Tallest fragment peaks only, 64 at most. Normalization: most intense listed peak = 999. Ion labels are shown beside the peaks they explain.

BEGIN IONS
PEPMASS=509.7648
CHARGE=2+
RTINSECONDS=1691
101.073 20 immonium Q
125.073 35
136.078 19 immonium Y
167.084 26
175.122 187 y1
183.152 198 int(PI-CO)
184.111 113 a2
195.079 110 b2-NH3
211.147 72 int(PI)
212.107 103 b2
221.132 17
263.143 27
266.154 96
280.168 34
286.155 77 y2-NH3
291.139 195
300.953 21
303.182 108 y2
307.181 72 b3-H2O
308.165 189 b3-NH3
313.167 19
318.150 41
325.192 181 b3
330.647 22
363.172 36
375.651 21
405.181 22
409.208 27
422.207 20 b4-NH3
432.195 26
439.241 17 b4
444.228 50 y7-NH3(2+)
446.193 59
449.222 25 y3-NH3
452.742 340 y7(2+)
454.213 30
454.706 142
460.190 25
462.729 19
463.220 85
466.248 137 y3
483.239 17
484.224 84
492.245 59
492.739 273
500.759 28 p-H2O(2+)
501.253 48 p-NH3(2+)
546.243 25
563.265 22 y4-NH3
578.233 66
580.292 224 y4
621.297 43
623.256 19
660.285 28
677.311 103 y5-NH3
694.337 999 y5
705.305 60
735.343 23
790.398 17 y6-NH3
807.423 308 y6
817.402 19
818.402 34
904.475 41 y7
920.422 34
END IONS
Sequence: NPINNYQR (prob. 0.99)
Calculated mass: 1017.4992 Da | Matched intensity: 68% | Backbone bonds with an ion: 7 of 7 | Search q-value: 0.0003 | Stretches of unproven order: none

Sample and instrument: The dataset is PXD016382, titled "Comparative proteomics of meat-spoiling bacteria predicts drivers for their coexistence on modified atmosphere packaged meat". Conditions of this sample: material: bacterial cells; medium: meat simulation medium; time: exponential growth phase. The proteins underwent trypsin digestion. Fragmentation was carried out by HCD, with Q Exactive HF-X as the instrument.